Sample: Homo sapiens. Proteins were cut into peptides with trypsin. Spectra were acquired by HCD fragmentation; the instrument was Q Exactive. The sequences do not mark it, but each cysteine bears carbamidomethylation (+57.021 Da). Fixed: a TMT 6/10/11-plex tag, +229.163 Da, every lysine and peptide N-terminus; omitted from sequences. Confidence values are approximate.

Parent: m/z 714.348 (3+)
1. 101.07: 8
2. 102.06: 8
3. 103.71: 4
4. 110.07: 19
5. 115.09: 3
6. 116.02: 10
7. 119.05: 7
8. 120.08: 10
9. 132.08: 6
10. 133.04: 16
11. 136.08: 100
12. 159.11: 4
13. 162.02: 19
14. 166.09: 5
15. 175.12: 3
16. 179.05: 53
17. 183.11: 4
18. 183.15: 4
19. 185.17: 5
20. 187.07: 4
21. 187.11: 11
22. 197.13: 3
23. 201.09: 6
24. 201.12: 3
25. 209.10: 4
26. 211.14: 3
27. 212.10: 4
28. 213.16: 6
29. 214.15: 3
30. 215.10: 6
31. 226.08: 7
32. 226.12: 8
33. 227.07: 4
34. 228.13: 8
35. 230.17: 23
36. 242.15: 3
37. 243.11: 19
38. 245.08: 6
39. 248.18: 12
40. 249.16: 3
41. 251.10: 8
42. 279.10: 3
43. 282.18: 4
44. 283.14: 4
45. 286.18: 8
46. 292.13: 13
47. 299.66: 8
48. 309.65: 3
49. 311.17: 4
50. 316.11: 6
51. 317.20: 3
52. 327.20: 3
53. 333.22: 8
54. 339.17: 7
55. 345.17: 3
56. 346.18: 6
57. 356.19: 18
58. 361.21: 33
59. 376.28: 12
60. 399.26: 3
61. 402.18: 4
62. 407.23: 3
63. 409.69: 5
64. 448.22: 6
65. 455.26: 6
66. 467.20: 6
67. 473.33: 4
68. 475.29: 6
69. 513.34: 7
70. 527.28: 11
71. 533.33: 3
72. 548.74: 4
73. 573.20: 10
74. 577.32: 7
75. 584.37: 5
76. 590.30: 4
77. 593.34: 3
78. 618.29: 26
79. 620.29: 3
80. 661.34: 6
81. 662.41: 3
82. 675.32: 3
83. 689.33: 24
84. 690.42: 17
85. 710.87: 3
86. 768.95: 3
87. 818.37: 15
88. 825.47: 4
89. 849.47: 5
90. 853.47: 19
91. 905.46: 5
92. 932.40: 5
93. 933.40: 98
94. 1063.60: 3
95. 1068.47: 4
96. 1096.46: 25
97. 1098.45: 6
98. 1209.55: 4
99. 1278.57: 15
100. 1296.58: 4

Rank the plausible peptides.
MPCAEDYLSVVLNQLC [high, 99%]

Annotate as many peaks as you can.
179.05 y1 +C
292.13 y2 +L
361.21 b1 +M
618.29 b3 +PC
689.33 b4 +A
818.37 b5 +E
933.40 b6 +D
1096.46 b7 +Y
1209.55 b8 +L
1296.58 b9 +S
402.18 y3-18
1278.57 b9-18
333.22 a1
590.30 a3
661.34 a4
1068.47 a7
159.11 internal-SV-28
183.11 internal-LS-18
185.17 internal-VL-28
187.11 internal-SV
201.09 internal-AE
201.12 internal-LS
213.16 internal-VL
214.15 internal-QL-28
227.07 internal-ED-18
228.13 internal-LN
242.15 internal-QL
243.11 internal-NQ
245.08 internal-ED
251.10 internal-DY-28
279.10 internal-DY
286.18 internal-SVV
316.11 internal-AED
327.20 internal-VLN
356.19 internal-LNQ
399.26 internal-LSVV
455.26 internal-VLNQ
573.20 internal-PCAED
101.07 Q immonium
102.06 E immonium
133.04 C(cam) immonium
136.08 Y immonium
230.17 whole tag